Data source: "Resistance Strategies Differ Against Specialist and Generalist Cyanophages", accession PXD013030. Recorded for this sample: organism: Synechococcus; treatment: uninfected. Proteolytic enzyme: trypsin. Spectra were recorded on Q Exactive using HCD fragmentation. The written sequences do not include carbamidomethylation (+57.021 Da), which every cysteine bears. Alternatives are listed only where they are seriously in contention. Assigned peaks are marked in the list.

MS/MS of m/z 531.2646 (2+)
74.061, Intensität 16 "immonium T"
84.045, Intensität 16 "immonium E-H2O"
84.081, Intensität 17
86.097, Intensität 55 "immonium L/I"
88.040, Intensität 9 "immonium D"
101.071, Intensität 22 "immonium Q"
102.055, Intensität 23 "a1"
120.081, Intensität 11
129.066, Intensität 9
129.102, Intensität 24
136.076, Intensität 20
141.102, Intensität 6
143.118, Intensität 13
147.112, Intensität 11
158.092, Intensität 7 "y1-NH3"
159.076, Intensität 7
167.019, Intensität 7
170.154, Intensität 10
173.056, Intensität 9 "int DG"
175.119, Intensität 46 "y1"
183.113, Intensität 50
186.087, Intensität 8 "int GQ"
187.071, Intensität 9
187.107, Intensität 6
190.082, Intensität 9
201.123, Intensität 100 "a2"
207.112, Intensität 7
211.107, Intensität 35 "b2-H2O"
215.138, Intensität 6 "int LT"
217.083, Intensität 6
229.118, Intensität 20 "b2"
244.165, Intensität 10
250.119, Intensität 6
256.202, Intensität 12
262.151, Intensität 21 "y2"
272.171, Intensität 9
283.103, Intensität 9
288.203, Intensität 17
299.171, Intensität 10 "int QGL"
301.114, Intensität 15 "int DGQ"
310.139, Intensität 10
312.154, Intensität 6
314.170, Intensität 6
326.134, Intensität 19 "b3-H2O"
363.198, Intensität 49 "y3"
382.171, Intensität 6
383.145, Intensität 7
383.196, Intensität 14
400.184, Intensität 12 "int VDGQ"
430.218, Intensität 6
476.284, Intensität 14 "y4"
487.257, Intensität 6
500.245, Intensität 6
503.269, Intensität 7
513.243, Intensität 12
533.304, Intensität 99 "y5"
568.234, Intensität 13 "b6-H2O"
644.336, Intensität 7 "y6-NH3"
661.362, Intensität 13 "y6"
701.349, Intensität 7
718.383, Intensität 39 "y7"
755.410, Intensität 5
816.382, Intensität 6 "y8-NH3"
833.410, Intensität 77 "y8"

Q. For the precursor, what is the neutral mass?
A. With 1.00728 as the proton mass, (m/z − 1.00728) × 2 = 1060.515 Da.

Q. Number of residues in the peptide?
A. Number of residues: 10.

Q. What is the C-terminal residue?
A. R, that is, arginine.

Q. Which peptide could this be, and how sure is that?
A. {"EVDGQGLTSR": 0.99}